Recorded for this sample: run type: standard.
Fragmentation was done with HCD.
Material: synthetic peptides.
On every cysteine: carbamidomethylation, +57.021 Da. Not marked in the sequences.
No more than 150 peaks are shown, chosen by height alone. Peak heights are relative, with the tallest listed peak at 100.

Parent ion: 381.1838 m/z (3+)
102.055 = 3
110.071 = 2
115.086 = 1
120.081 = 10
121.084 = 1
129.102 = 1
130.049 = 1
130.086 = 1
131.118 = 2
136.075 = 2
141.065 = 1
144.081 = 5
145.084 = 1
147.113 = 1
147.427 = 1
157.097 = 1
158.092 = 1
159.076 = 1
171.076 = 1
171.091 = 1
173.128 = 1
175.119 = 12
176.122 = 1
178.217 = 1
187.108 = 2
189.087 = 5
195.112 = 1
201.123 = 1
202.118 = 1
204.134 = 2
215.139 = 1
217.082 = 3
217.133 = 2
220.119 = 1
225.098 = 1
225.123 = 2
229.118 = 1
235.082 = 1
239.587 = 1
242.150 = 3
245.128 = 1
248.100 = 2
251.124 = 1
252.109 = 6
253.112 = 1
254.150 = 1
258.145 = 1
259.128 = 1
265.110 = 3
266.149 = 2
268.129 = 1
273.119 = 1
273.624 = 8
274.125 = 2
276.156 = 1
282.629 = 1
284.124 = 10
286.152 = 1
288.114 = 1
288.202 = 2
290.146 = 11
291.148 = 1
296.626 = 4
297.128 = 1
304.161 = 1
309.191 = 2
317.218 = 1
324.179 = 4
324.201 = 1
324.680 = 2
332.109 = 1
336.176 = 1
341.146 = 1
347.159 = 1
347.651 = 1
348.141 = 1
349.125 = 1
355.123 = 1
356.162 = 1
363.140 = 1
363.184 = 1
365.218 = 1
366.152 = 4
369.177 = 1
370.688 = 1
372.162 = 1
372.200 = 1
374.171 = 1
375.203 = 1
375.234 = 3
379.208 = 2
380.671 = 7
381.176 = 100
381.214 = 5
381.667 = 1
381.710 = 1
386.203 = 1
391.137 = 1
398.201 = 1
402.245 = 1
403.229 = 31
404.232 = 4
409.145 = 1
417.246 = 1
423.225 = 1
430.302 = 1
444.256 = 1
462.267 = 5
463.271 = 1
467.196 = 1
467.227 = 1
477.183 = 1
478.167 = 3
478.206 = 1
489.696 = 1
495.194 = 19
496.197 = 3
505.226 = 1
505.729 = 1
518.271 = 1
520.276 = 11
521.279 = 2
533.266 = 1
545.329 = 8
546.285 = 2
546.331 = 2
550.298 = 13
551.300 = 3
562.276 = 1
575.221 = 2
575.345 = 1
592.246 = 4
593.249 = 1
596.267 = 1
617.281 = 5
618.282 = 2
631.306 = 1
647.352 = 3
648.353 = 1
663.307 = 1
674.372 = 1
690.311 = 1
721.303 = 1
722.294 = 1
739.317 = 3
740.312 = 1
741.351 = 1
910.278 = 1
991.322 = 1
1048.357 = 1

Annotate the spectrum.
imm E 102.06, imm H 110.07, imm F 120.08, imm F+i 121.08, y1-NH3 158.09, y1 175.12, y1+i 176.12, int(LD-CO) 201.12, y3(2+) 202.12, int(PF-CO) 217.13, int(LD) 229.12, b2-NH3 235.08, b4-NH3(2+) 239.59, int(PF) 245.13, b4(2+) 248.10, b2 252.11, b2+i 253.11, y2-NH3 273.12, b5-NH3(2+) 288.11, y2 290.15, y2+i 291.15, b5(2+) 296.63, b5(2+)+i 297.13, y5(2+) 324.18, y5(2+)+i 324.68, int(NEP) 341.15, b3-H2O 348.14, b3-NH3 349.13, int(EPF-H2O) 356.16, b3 366.15, int(EPF) 374.17, y3-NH3 386.20, y3 403.23, y3+i 404.23, a4 467.20, b4-H2O 477.18, b4-NH3 478.17, int(HNEP) 478.21, b4 495.19, b4+i 496.20, y4-NH3 533.27, y4 550.30, y4+i 551.30, b5-NH3 575.22, b5 592.25, b5+i 593.25, y5 647.35, y5+i 648.35, b6-H2O 721.30, b6-NH3 722.29, b6 739.32

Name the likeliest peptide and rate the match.
NHNEPFLDR
Assignment confidence: 99%

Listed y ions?
y1, y2, y3, y4 and y5.

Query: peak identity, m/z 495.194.
It is b4 at m/z 495.194: the first 4 residues (NHNE), charge 1+.